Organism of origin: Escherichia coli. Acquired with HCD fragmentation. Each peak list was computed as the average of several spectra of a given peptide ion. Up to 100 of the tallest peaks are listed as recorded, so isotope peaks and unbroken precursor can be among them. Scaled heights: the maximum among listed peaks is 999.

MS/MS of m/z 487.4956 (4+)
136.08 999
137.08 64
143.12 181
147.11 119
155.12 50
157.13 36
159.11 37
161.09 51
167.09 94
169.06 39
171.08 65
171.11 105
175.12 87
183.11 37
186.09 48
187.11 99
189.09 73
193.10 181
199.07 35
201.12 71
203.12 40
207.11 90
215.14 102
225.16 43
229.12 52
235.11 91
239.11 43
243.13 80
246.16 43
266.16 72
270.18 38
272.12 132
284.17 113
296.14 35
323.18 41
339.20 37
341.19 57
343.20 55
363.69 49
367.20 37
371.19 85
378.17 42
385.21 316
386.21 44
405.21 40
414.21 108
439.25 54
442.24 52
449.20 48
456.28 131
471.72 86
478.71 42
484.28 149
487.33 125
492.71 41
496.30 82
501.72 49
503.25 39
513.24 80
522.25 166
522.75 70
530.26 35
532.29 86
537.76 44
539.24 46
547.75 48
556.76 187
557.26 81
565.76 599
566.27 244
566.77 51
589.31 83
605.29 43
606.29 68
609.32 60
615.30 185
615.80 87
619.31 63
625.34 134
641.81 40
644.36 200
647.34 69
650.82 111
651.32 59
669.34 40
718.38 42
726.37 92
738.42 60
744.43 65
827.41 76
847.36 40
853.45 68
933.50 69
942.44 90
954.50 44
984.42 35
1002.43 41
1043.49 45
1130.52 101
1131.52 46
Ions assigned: y1 = 147.11, y2 = 341.19, y3 = 442.24, y4 = 589.31, y5 = 726.37, y5^2 = 363.69, y6 = 827.41, y6^2 = 414.21, y7 = 942.44, y7^2 = 471.72, y8 = 1043.49, y8^2 = 522.25, y9 = 1130.52, y9^2 = 565.76, y10^2 = 615.30, y11^2 = 650.82, b2 = 171.11, b3 = 270.18, b4 = 385.21, b5 = 484.28, b6 = 647.34, b7 = 718.38, y2-H2O = 323.18, y6-H2O^2 = 405.21, y8-H2O^2 = 513.24, y9-H2O^2 = 556.76, y10-H2O^2 = 606.29, y11-H2O^2 = 641.81, b4-H2O = 367.20, a2 = 143.12, a5 = 456.28, internal VS-CO = 159.11, internal ST-CO = 161.09, internal ST-H2O = 171.08, internal VS = 187.11, internal ST = 189.09, internal YA-CO = 207.11, internal YA = 235.11, internal TH = 239.11, internal GVD = 272.12, internal TH[Carbamidomethyl] = 296.14, internal GVDV = 371.19, internal DVY = 378.17, internal DVYA = 449.20, imm. Y = 136.08, imm. Y 13C = 137.08, b4 13C = 386.21, y8^2 13C = 522.75, y9-H2O^2 13C = 557.26, y9^2 13C = 566.27, y9^2 13C2 = 566.77, y10^2 13C = 615.80, y11^2 13C = 651.32, y9 13C = 1131.52
Peptide call: LGVDVYAVSTDTHFTH[Carbamidomethyl]K
Match probability: 0.90
Formula: C87H131N23O28
Monoisotopic mass: 1945.9534 Da
From protein: Alkyl hydroperoxide reductase C (ahpC, P0AE08)
Position in protein: 64-80
Taxon: Escherichia coli
Order not shown by the fragments: L1-G2